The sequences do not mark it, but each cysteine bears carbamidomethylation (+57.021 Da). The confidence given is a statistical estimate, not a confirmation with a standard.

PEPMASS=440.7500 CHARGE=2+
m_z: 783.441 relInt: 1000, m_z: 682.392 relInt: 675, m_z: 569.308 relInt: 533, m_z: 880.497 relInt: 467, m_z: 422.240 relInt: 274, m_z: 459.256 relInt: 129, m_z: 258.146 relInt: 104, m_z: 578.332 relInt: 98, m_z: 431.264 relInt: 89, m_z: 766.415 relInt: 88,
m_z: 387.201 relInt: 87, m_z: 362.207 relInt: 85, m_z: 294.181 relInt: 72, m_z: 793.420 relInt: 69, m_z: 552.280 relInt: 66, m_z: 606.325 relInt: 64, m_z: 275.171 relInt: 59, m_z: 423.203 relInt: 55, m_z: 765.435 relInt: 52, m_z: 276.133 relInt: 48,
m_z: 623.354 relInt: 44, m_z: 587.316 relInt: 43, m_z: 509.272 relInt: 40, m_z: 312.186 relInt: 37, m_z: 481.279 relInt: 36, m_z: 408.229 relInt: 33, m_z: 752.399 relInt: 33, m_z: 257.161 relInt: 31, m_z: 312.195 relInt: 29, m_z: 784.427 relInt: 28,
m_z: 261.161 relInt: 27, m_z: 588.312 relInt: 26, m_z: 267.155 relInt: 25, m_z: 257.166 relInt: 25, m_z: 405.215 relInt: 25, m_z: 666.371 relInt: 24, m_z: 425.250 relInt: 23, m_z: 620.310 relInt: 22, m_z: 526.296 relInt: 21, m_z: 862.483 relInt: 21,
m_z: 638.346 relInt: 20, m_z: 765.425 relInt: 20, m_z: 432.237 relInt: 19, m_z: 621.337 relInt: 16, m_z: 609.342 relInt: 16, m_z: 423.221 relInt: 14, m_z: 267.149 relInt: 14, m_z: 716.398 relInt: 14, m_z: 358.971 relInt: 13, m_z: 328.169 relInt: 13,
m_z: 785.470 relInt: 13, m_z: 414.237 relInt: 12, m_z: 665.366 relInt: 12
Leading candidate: PTIFFQK
Match confidence: 0.99
Modifications: none
Monoisotopic mass: 879.4854 Da
Precursor mass error: +0.0 ppm
Bonds covered: 5 of 6
Protein match: Phage protein (A0A6M4B7G0)
Measured neutral mass: 879.485 Da
Labelled peaks: 783.441 y6; 682.392 y5; 569.308 y4; 880.497 prec; 422.240 y3; 459.256 b4; 258.146 y2-NH3; 578.332 a5; 431.264 a4; 766.415 y6-NH3; 362.207 TIF internal; 294.181 b3-H2O; 552.280 y4-NH3; 606.325 b5; 275.171 y2; 423.203 FFQ internal; 276.133 FQ internal; 509.272 TIFF internal; 408.229 IFF internal; 257.161 y2-H2O; 312.195 b3; 261.161 IF internal; 588.312 b5-H2O; 405.215 y3-NH3; 765.425 y6-H2O; 432.237 prec-NH3++; 665.366 y5-NH3

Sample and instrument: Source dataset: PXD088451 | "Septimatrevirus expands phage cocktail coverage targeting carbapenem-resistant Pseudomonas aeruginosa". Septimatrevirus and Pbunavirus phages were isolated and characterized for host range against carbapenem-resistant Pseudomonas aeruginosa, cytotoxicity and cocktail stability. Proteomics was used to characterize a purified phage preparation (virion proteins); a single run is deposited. For digestion, trypsin was used. The instrument was timsTOF HT.